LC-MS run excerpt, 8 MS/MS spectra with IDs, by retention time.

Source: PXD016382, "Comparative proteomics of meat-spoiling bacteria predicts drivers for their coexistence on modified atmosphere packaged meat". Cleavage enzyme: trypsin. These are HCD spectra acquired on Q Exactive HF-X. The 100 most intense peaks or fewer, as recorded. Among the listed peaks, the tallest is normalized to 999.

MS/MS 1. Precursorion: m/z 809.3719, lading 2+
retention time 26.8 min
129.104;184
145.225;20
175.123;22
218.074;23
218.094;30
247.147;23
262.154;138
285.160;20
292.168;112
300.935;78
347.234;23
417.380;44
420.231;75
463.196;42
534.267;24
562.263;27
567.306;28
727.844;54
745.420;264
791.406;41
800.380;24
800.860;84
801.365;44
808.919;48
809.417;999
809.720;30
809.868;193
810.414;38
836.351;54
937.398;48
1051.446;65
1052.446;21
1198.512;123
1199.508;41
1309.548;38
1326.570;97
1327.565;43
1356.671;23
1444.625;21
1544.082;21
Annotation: y1 175.123, y2 262.154, b2 292.168, b3 420.231, b4 567.306, y12(2+) 727.844, parent-17(2+) 800.860, parent-17(2+) M+1 801.365, y7 836.351, y8 937.398, y9 1051.446, y9 M+1 1052.446, y10 1198.512, y10 M+1 1199.508, y11-17 1309.548, y11 1326.570, y11 M+1 1327.565
Assignment: YKQFNTTENDDSR (almost certain)
Mods: none; Formula: C67H100N20O27; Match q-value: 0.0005; Order not fixed by the main ion series: T7-D11

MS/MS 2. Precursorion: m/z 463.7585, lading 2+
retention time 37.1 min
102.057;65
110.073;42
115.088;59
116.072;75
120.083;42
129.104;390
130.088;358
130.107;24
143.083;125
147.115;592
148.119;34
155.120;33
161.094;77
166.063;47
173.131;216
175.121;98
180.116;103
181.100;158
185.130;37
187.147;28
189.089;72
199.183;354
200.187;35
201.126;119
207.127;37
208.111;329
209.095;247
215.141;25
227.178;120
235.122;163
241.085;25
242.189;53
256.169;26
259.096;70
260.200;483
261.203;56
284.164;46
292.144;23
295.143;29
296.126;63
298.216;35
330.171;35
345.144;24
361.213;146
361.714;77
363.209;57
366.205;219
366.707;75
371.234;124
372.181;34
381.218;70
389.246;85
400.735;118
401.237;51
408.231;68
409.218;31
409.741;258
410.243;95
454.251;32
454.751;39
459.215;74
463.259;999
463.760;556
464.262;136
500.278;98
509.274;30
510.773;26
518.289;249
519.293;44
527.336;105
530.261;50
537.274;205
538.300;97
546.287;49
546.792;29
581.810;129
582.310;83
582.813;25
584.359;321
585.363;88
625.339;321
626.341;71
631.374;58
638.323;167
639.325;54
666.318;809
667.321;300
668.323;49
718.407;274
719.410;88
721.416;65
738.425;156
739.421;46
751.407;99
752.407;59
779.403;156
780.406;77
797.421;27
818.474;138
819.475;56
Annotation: a2 161.094, y1 175.121, b2 189.089, b3-18 284.164, parent-18(2+) 454.751, parent(2+) 463.760, parent(2+) M+1 464.262, y4 538.300, y5 625.339, y5 M+1 626.341, y6 738.425, y6 M+1 739.421
Assignment: STISSIYR (highly likely)
Mods: none; Formula: C40H67N11O14; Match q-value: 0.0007; Order not fixed by the main ion series: S1-T2, S5-Y7

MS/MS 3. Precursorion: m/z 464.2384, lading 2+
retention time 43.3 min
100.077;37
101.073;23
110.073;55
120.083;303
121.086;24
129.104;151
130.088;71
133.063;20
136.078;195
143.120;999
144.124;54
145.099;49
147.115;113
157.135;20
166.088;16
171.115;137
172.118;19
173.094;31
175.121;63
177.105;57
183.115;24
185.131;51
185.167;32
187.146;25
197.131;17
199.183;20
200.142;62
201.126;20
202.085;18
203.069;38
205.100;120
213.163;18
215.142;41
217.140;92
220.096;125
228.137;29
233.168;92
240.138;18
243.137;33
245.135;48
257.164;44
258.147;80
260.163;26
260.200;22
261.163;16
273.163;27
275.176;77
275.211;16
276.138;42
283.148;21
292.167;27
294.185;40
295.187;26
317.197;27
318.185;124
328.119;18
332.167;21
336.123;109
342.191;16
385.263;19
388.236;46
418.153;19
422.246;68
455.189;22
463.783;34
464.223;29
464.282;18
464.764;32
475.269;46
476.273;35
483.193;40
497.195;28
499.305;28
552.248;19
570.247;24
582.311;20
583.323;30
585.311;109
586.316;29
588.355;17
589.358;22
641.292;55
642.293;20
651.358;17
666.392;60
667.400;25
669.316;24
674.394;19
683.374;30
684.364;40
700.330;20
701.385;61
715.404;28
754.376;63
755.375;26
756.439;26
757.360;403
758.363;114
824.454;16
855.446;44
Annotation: Q immonium 101.073, F immonium 120.083, F immonium M+1 121.086, y1-18 129.104, y1-17 130.088, Y immonium 136.078, a2 143.120, a2 M+1 144.124, y1 147.115, b2 171.115, b2 M+1 172.118, a3 200.142, b3 228.137, y2-18 257.164, y2-17 258.147, y2 275.176, int(FQ) 276.138, int(GDY) 336.123, y3 422.246, int(GDYF) 483.193, y4 585.311, y4 M+1 586.316, y6 757.360, y6 M+1 758.363
Assignment: GIGDYFQK (almost certain)
Mods: none; Formula: C43H62N10O13; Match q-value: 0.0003; Order not fixed by the main ion series: G1-I2

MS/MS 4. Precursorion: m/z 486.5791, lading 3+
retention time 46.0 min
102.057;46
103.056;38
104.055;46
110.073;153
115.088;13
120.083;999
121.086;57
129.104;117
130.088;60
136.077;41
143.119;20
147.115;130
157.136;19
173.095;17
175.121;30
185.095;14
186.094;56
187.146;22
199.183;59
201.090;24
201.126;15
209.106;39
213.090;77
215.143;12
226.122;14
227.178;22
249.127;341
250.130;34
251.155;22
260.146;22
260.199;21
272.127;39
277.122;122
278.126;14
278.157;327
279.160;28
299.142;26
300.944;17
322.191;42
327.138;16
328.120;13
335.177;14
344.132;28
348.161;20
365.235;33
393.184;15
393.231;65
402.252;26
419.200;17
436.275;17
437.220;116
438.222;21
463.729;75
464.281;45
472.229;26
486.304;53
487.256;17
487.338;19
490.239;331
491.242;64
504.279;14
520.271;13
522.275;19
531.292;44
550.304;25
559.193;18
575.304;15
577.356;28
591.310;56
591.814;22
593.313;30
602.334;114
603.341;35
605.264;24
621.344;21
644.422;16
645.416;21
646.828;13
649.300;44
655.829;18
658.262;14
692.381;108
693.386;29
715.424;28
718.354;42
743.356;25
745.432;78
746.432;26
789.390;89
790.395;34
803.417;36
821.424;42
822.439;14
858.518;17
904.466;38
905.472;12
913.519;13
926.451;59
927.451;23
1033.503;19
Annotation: E immonium 102.057, M immonium 104.055, H immonium 110.073, F immonium 120.083, F immonium M+1 121.086, y1-18 129.104, y1-17 130.088, y1 147.115, int(EA-28) 173.095, int(DP-28) 185.095, int(EA) 201.090, int(HA) 209.106, int(DP) 213.090, a2 249.127, a2 M+1 250.130, int(IH) 251.155, y2-18 260.146, int(EAA) 272.127, b2 277.122, b2 M+1 278.126, y2 278.157, y2 M+1 279.160, int(AIH) 322.191, int(DPD) 328.120, b6(2+) 335.177, int(PDM) 344.132, b3 348.161, y3 393.184, int(AAIH) 393.231, b4 419.200, int(HALD) 437.220, int(HALD) M+1 438.222, y8(2+) 463.729, y4-18 472.229, y4 490.239, y4 M+1 491.242, y9(2+) 520.271, y11(2+) 591.310, y11(2+) M+1 591.814, y5 605.264, y12-18(2+) 646.828, y12(2+) 655.829, y6 718.354, y7 789.390, y7 M+1 790.395, y8 926.451, y8 M+1 927.451
Assignment: FEAAIHALDPDMK (almost certain)
Mods: none; Formula: C65H100N16O20S; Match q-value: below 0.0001; Order not fixed by the main ion series: none

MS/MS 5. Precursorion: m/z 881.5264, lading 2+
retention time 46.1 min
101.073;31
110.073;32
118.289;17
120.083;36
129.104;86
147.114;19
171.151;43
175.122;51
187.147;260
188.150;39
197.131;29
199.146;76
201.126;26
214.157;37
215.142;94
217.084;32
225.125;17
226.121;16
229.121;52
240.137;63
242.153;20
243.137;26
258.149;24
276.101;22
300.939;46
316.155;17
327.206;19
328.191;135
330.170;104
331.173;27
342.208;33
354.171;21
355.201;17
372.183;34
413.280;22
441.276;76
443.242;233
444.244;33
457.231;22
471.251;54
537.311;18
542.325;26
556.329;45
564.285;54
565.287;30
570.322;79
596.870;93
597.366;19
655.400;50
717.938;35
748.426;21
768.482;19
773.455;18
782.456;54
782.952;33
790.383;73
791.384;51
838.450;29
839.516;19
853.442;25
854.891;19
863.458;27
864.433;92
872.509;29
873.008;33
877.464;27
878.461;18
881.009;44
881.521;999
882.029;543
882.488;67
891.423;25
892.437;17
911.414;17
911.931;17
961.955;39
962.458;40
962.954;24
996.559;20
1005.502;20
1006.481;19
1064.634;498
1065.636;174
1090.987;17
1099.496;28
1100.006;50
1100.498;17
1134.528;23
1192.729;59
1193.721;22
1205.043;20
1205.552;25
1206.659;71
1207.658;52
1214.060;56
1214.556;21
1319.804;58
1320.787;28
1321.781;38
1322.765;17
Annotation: Q immonium 101.073, a2 171.151, y1 175.122, b2 199.146, int(VE-28) 201.126, int(EL-28) 215.142, int(EL-18) 225.125, int(PQ) 226.121, int(VE) 229.121, int(EK-18) 240.137, int(EL) 243.137, int(EK) 258.149, b3 328.191, int(VEL) 342.208, int(ELE-18) 354.171, int(EKP) 355.201, int(ELE) 372.183, a4 413.280, b4 441.276, y4 443.242, y4 M+1 444.244, int(VELE) 471.251, a5 542.325, y5 556.329, b5 570.322, y11(2+) 596.870, y11(2+) M+1 597.366, y6 655.400, y13(2+) 717.938, y7 768.482, y14-18(2+) 773.455, y14(2+) 782.456, y14(2+) M+1 782.952, y8 839.516, parent-18(2+) 872.509, parent-18(2+) M+1 873.008, parent(2+) 881.521, parent(2+) M+1 882.029, y10 1064.634, y10 M+1 1065.636, y11 1192.729, b12 1319.804, y12 1321.781
Assignment: VVELEKPQAIVIPGNR (almost certain)
Mods: none; Formula: C79H136N22O23; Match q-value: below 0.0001; Order not fixed by the main ion series: P7-Q8, P13-N15

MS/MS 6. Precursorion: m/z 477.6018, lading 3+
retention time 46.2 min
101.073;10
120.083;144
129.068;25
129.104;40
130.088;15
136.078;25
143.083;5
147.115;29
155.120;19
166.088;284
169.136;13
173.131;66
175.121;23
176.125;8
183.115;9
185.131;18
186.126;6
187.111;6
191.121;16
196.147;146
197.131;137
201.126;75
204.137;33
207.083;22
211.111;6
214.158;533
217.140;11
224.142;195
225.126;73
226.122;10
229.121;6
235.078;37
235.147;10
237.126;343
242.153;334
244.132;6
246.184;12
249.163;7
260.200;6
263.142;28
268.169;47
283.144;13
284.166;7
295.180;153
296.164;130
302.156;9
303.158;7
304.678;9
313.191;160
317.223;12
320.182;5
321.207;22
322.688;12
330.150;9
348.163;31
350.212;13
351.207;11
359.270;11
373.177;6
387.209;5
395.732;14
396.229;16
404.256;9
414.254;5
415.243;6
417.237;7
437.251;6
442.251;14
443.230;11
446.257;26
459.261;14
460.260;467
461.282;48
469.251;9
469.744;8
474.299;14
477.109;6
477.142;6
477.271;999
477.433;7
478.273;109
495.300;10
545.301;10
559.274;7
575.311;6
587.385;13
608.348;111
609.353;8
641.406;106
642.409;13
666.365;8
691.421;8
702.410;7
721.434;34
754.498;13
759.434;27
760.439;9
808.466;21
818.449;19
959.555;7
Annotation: y1-18 129.104, y1-17 130.088, y1 147.115, a2 187.111, y2 246.184, y3 359.270, y4 474.299, b5 559.274, y5 587.385, y12(2+) 666.365, y6 702.410, y7 759.434, y7 M+1 760.439, y9 959.555
Assignment: VDKESLGDLDLVK (highly likely)
Mods: none; Formula: C62H107N15O23; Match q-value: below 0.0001; Order not fixed by the main ion series: D2-E4
Likely also present: M[+15.9949]SIFGSIGK, charge 2, m/z 478.25; its peaks: y2 204.137, b2 235.078, y3 317.223, b3 348.163, y4 404.256, y6 608.348, y7 721.434, y8 808.466

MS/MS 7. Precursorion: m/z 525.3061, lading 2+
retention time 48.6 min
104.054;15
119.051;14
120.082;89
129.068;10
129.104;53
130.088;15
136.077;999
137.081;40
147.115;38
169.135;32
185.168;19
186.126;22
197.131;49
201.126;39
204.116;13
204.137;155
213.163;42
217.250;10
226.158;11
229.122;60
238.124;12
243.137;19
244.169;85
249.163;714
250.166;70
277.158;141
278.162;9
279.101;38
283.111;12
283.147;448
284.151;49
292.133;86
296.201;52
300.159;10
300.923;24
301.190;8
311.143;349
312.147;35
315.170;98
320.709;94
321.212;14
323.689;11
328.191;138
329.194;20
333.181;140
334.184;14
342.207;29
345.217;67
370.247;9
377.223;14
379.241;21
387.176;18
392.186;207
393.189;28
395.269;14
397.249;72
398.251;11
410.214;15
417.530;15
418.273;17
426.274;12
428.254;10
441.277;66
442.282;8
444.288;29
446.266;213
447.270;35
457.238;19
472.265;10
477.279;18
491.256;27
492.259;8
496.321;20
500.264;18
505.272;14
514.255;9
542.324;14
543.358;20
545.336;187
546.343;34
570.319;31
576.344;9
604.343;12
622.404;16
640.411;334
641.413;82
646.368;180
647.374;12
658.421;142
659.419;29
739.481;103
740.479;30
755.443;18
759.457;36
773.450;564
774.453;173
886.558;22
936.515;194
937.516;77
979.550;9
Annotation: y1-18 129.104, y1-17 130.088, Y immonium 136.077, Y immonium M+1 137.081, y1 147.115, int(IV-28) 185.168, y2-18 186.126, int(DI-28) 201.126, y2 204.137, int(IV) 213.163, int(DI) 229.122, int(LE) 243.137, a2 249.163, a2 M+1 250.166, b2 277.158, b2 M+1 278.162, int(YD) 279.101, int(LEG) 300.159, y3-18 315.170, y6-18(2+) 320.709, y6-18(2+) M+1 321.212, int(DIV) 328.191, int(DIV) M+1 329.194, y3 333.181, y3 M+1 334.184, int(VLE) 342.207, b3 392.186, b3 M+1 393.189, y4-18 428.254, int(DIVL) 441.277, int(DIVL) M+1 442.282, y4 446.266, y4 M+1 447.270, a4 477.279, int(YDIV) 491.256, int(YDIV) M+1 492.259, b4 505.272, y5 545.336, y5 M+1 546.343, a5 576.344, b5 604.343, y6-18 640.411, y6-18 M+1 641.413, y6 658.421, y6 M+1 659.419, y7-18 755.443, y7 773.450, y7 M+1 774.453, y8 936.515, y8 M+1 937.516
Assignment: LYDIVLEGK (almost certain)
Mods: none; Formula: C49H80N10O15; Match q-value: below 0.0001; Order not fixed by the main ion series: none
Likely also present: AGYLPMSALK, charge 2, m/z 525.79; its peaks: b2 129.068, b3 292.133, y4 418.273, y6 646.368, y7 759.457

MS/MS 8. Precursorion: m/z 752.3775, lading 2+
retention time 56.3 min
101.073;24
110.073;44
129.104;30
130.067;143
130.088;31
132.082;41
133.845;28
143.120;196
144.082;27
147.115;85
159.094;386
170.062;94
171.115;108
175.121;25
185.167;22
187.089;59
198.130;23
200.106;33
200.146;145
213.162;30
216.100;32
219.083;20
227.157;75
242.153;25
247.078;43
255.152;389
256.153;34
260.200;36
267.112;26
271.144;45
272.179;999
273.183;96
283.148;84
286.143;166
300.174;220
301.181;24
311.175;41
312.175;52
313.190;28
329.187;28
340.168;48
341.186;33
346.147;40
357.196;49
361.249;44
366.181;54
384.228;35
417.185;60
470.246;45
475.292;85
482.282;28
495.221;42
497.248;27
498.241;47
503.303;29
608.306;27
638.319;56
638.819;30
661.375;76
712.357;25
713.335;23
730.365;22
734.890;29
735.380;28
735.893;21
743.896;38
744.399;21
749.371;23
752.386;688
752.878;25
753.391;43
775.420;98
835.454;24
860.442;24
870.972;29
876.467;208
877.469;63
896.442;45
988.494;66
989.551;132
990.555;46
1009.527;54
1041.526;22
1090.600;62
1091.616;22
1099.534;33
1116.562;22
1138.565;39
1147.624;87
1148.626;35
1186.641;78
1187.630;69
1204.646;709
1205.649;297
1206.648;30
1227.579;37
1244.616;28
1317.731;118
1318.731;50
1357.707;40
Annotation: H immonium 110.073, y1 175.121, b3 366.181, b4 495.221, y5 503.303, b5 608.306, y11(2+) 638.319, y11(2+) M+1 638.819, y7 749.371, y8 896.442, y9 1009.527, y10 1138.565
Assignment: DIHELFMDTGLGR (highly likely)
Mods: none; Formula: C65H102N18O21S; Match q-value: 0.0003; Order not fixed by the main ion series: D1-I2, M7-D8, T9-G12
Likely also present: WLGGTLTNWNTIK, charge 2, m/z 752.41; its peaks: y1 147.115, y2 260.200, b2 300.174, b3 357.196, y3 361.249, y4 475.292, y5 661.375, y6 775.420, y7 876.467, y8 989.551, y9 1090.600, y10 1147.624, y11 1204.646, b11 1244.616, y12 1317.731, b12 1357.707